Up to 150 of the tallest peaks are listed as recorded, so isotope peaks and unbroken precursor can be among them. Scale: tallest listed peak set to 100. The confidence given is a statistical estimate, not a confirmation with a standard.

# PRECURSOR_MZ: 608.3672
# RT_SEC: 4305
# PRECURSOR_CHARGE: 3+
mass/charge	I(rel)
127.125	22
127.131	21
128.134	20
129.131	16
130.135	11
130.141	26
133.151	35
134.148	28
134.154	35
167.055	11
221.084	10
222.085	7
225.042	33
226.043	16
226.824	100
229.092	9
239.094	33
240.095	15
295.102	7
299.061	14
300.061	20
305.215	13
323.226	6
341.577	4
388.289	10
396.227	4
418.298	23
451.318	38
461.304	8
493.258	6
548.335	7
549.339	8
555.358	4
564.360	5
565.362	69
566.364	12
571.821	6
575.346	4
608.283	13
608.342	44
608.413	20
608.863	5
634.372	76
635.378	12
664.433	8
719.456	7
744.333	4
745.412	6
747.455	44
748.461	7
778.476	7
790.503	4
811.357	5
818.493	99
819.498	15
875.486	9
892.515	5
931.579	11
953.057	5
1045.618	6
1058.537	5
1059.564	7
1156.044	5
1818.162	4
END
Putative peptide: (tmtpro)-LTDLAINNVNK(tmtpro)
Conf.: tentative
Other contenders: (tmtpro)-LTDLALNNVNK(tmtpro) (tentative)
Precursor neutral mass: 1822.080 Da
Assignments for the leading candidate:
127.125	tag reporter
127.131	tag reporter
128.134	tag reporter
129.131	tag reporter
130.135	tag reporter
130.141	tag reporter
133.151	tag reporter
134.148	tag reporter
134.154	tag reporter
229.092	internal-NN
305.215	cleaved tag
418.298	b(1)
451.318	y(1)
548.335	y(2)-NH3
565.362	y(2)
566.364	y(2) isotope
634.372	b(3)
635.378	b(3) isotope
664.433	y(3)
747.455	b(4)
748.461	b(4) isotope
778.476	y(4)
790.503	a(5)
818.493	b(5)
819.498	b(5) isotope
875.486	y(5)-NH3
892.515	y(5)
931.579	b(6)
1045.618	b(7)

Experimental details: Proteins were proteolysed with trypsin. Measurements were performed with Orbitrap Fusion Lumos as the instrument.